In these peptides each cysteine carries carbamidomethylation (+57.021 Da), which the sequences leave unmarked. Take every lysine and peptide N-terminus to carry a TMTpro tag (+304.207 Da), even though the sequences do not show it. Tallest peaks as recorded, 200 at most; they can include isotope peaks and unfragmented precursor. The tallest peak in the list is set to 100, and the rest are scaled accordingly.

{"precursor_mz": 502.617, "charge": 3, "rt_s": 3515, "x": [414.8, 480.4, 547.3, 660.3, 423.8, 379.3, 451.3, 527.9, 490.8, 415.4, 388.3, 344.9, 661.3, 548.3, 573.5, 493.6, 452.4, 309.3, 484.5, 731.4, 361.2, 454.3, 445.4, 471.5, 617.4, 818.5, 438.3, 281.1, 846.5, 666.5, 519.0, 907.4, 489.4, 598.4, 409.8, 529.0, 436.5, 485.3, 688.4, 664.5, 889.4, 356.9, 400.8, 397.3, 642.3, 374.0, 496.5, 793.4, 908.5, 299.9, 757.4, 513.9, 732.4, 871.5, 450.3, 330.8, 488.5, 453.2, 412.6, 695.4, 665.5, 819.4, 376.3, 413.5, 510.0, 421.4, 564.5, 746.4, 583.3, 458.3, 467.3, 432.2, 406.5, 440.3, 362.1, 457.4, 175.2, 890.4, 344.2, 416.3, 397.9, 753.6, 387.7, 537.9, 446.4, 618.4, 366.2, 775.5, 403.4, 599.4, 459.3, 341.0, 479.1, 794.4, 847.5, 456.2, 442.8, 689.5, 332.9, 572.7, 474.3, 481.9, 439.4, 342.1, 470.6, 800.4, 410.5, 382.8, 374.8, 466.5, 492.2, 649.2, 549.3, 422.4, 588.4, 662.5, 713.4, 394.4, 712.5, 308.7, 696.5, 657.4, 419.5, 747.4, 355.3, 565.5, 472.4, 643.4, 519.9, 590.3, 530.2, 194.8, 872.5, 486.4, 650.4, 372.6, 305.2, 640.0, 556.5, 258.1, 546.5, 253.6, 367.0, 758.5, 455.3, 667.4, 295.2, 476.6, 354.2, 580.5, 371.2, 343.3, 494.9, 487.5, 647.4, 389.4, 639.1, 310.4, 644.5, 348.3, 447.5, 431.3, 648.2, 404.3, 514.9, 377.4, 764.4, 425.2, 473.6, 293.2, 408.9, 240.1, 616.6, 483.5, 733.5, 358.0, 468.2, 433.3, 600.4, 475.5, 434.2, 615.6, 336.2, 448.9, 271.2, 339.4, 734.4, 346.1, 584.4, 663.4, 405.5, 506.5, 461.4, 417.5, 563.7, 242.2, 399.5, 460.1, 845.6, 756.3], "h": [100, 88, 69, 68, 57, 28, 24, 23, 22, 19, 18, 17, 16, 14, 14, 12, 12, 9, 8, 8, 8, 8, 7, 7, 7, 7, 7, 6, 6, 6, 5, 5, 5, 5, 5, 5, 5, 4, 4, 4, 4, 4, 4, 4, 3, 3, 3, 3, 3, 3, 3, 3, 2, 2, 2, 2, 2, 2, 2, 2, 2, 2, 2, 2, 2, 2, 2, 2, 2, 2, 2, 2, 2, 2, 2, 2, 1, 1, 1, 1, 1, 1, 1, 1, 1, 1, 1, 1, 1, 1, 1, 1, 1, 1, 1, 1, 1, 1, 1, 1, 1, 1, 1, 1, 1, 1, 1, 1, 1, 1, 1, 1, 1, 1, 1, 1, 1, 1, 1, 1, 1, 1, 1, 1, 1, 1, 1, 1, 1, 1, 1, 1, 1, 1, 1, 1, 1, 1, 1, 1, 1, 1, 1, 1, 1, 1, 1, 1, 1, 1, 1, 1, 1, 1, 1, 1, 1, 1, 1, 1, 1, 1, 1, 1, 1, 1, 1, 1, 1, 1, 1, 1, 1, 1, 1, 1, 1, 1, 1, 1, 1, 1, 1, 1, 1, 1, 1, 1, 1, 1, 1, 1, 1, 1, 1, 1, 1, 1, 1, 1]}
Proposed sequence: ALQASALN[Deamidated]AWR
Match probability: 0.99
Competing matches: nothing close
Matched intensity: 63%
Bond coverage: 8 of 10
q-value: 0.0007
Protein match: Fructose-bisphosphate aldolase C (ALDOC, P09972)
Species: Homo sapiens
Residues the ladder does not order: N8-A9, W10-R11
What each peak is: b6-H2O²⁺ (414.8); b7²⁺ (480.4); y4 (547.3); y5 (660.3); b6²⁺ (423.8); b5-H2O²⁺ (379.3); b5²⁺ (388.3); b4²⁺ (344.9); y5 M+1 (661.3); y4 M+1 (548.3); b9²⁺ (573.5); b3²⁺ (309.3); y6 (731.4); y2 (361.2); y8²⁺ (445.4); b3 (617.4); y7 (818.5); b6 (846.5); b2 (489.4); y7²⁺ (409.8); b4 (688.4); y8 (889.4); y6 M+1 (732.4); y8-H2O (871.5); y5²⁺ (330.8); y7 M+1 (819.4); b1 (376.3); y2 M+1 (362.1); y8 M+1 (890.4); b3 M+1 (618.4); b6 M+1 (847.5); b4 M+1 (689.5); y8-H2O M+1 (872.5); b1 M+1 (377.4)

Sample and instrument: The biological material was derived from Homo sapiens. Conditions of this sample: material: retina (macular punch inferior to fovea); mixed in multiplex: post-mortem interval 12 h and 18 h, 7 donors; fraction: high pH fraction 26% acetonitrile. The digest was prepared with trypsin. The measurements used Orbitrap Eclipse as the mass spectrometer and CID for fragmentation. Fragment tolerance: 0.5 m/z.